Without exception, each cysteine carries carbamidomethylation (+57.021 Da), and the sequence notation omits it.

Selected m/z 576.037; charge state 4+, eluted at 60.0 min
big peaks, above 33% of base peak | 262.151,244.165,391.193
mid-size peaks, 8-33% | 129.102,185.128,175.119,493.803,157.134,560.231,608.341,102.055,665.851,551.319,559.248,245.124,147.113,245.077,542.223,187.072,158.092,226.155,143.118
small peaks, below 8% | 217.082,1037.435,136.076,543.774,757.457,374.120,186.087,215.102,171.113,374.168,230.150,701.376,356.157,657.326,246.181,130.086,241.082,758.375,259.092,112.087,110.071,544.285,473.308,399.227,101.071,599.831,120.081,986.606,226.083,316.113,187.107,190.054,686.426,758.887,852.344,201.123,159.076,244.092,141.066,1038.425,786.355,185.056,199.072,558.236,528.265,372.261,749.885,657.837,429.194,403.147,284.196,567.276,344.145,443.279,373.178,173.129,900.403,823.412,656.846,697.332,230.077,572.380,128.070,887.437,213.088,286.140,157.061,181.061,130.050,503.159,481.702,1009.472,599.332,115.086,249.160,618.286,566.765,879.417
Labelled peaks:
y2: 244.165
y1-H2O: 129.102
b2: 185.128
y9^2: 493.803
a2: 157.134
y11^2: 608.341
imm E: 102.055
y12^2: 665.851
y10^2: 551.319
y1: 147.113
y2-H2O: 226.155
y7: 757.457
int. DEE: 374.120
y13^2: 701.376
y1-NH3: 130.086
y4: 473.308
b4: 399.227
y11-NH3^2: 599.831
y9: 986.606
y6: 686.426
b7: 786.355
b5: 528.265
y3: 372.261
y14-NH3^2: 749.885
b3: 284.196
int. VDE: 344.145
y8^2: 443.279
b8: 900.403
y12-H2O^2: 656.846
y5: 572.380
y16^2: 887.437
int. AVD: 286.140
int. DEEE: 503.159
y18^2: 1009.472
y11-H2O^2: 599.332
Proposed peptide: LAVDEEENADNN(deam)TKANVTKPK (prob. 90%) / LAVDEEENADN(deam)NTKANVTKPK (prob. 5%)
Localization is not certain.
PTMs: deamidation on N12 | Elemental formula: C95H157N27O39 | Explained intensity: 40% | From protein: Transferrin receptor protein 1 (TFRC, P02786) | Location: 40-60 | Residues whose order the peaks leave open: L1-A2

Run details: Species: Homo sapiens. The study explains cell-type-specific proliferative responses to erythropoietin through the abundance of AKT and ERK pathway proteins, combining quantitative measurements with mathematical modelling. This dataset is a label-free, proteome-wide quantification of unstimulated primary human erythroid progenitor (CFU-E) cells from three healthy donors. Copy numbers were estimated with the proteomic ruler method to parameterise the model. Sample conditions: strain: primary erythroid progenitor (CFU-E) cells; material: whole cell lysate; clinical group: healthy donor; treatment: unstimulated, growth factor deprived; method: label-free LC-MS/MS, Q Exactive. Proteolysis: trypsin. Peptide fragmentation: HCD.